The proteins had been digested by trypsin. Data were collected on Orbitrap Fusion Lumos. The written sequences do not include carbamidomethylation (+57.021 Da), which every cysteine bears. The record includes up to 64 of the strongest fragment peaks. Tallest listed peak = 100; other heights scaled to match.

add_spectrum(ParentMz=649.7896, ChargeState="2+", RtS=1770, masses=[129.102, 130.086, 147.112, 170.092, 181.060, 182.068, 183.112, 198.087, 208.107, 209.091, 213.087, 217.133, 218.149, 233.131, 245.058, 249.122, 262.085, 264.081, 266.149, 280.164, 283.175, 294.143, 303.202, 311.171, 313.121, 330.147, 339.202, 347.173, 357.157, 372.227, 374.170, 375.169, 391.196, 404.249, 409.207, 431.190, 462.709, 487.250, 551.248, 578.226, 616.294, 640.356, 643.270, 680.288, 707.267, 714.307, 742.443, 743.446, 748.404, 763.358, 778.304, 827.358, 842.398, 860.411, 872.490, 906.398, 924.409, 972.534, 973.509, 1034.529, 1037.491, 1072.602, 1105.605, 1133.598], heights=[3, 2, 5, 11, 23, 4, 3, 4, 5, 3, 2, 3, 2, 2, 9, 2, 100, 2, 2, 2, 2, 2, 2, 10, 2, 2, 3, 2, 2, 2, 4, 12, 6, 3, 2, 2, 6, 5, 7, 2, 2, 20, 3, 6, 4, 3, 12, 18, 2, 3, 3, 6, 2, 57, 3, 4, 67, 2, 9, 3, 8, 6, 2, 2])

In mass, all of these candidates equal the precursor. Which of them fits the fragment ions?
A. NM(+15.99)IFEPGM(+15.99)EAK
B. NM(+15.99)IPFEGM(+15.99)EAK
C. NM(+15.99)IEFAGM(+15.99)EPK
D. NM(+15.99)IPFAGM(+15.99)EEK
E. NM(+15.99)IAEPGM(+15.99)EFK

B fits best.

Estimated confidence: 99%
Identified fragments: 129.102 -> y1-H2O, 130.086 -> y1-NH3, 147.112 -> y1, 198.087 -> b2-CH4SO, 218.149 -> y2, 245.058 -> b2-NH3, 262.085 -> b2, 311.171 -> b3-CH4SO, 347.173 -> a3, 357.157 -> b3-H2O, 374.170 -> internal-PFE, 375.169 -> b3, 431.190 -> internal-PFEG, 462.709 -> y8++, 487.250 -> y5-CH4SO, 551.248 -> y5, 578.226 -> internal-PFEGM(+15.99), 616.294 -> y6-CH4SO, 680.288 -> y6, 707.267 -> internal-PFEGM(+15.99)E, 763.358 -> y7-CH4SO, 827.358 -> y7, 860.411 -> y8-CH4SO, 906.398 -> y8-H2O, 924.409 -> y8, 1037.491 -> y9
Apparently also in the isolation window: QPVTEPLQTGVK [z=2] - 303.202 -> y3, 404.249 -> y4, 742.443 -> y7, 972.534 -> y9